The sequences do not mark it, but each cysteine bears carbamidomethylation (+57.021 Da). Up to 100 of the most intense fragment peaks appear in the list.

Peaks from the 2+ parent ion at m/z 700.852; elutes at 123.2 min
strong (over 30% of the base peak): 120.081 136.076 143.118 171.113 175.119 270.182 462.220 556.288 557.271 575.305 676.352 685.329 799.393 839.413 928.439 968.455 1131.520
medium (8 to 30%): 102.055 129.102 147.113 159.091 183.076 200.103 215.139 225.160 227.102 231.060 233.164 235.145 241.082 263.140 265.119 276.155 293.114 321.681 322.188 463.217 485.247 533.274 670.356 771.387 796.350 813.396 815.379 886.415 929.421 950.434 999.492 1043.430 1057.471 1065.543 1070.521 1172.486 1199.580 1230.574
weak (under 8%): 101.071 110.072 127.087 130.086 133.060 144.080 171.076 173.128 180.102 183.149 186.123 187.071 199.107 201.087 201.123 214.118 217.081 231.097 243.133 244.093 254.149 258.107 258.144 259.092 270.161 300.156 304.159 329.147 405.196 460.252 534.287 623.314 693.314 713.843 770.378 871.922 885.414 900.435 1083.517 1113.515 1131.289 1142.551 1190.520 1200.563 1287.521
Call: GLVYEYTLGEEK
Match probability: 0.99
Intensity explained: 49%
Cleavages seen: 10 of 11
Residues the ladder does not order: G1-L2
Ion assignments: y1+ = 147.11, y2+ = 276.16, y3+ = 405.20, y4+ = 462.22, y5+ = 575.31, y6+ = 676.35, y7+ = 839.41, y8+ = 968.46, y9+ = 1131.52, b2+ = 171.11, b3+ = 270.18, y1-H2O+ = 129.10, y1-NH3+ = 130.09, y2-H2O+ = 258.14, y9-H2O+ = 1113.52, a2+ = 143.12, internal GE = 187.07, internal TL = 215.14, internal EE-CO = 231.10, internal VY-CO = 235.15, internal EE-H2O = 241.08, internal EE = 259.09, internal VY = 263.14, internal YT = 265.12, internal YE = 293.11, internal LGE = 300.16, immonium E = 102.06, immonium Y = 136.08

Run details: Sample source (organism): Homo sapiens. Sample details: material: colorectal tissue, microdissected cells (FFPE); clinical group: cancer. Method used for fragmentation: HCD.